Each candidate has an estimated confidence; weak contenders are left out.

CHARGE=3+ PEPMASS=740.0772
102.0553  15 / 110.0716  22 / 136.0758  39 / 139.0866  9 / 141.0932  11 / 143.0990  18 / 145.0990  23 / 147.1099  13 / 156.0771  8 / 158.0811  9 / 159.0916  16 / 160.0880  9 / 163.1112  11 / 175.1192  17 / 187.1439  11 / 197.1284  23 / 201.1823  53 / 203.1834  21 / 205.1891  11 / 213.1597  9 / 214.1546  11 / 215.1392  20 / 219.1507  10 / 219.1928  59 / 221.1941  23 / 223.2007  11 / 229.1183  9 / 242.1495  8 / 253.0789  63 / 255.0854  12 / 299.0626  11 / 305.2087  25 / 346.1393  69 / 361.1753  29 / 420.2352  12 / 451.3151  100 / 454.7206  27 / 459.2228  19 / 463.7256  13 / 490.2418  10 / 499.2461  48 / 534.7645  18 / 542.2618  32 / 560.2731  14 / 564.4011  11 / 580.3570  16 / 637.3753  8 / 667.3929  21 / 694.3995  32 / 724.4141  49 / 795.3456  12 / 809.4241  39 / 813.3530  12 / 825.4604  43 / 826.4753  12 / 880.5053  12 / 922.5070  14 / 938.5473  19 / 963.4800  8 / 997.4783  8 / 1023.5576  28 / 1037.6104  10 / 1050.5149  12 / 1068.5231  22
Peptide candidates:
  QLEEDPTIAAIVLTGSEK(+304.21) (prob. 0.99)
Calculated monoisotopic mass: 2217.2047 Da; Precursor error: +2.3 ppm; Cleavages seen: 11 of 17; Species: Penaeus vannamei
Fragment annotation: Imm-E at 102.06; a(2) at 214.15; b(2) at 242.15; y(1) at 451.32; y(2) at 580.36; y(3) at 667.39; y(4) at 724.41; b(7)-H2O at 795.35; b(7) at 813.35; y(5) at 825.46; y(6) at 938.55; b(9) at 997.48; y(7) at 1037.61; b(10)-H2O at 1050.51; b(10) at 1068.52

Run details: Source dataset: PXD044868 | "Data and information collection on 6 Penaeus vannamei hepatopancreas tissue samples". Species of origin: Penaeus vannamei. Sample details: material: hepatopancreas; treatment: white spot syndrome virus infection; time: 12 h post infection. Protein digestion was performed with trypsin. The spectra were recorded on Q Exactive HF.